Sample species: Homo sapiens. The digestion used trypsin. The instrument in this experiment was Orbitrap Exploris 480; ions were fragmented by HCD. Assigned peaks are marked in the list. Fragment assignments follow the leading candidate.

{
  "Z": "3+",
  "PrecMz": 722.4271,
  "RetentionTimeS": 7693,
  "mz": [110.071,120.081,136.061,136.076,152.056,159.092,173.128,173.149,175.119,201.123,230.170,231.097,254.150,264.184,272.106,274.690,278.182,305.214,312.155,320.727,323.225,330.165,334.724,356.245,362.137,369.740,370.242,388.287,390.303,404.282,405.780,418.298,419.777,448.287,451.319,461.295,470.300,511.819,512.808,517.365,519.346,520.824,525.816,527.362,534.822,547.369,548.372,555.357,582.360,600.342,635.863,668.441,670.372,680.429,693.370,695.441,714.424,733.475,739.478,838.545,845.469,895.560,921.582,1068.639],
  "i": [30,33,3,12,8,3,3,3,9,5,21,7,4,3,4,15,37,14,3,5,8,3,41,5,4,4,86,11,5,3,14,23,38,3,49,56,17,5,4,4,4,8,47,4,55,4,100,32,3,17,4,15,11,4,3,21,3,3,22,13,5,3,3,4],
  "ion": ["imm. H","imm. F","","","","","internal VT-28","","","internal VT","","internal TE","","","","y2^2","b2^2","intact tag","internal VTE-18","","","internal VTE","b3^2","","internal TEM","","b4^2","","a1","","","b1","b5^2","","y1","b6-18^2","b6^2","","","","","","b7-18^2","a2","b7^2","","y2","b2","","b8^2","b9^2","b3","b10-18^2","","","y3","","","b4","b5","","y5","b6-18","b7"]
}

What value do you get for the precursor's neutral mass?
2164.259 Da, where the mass equals 3 times (m/z − 1.00728).

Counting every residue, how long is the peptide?
It contains 14 residues.

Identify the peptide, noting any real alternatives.
[TMTpro]-IHLAVTEMASLFPK[TMTpro]
Match confidence: 99%
Next best: n/a

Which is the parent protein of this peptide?
ARF GTPase-activating protein GIT1 (GIT1, Q9Y2X7), residues 678 to 691.

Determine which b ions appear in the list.
b1, b2, b3, b4, b5, b6, b7, b8 and b9.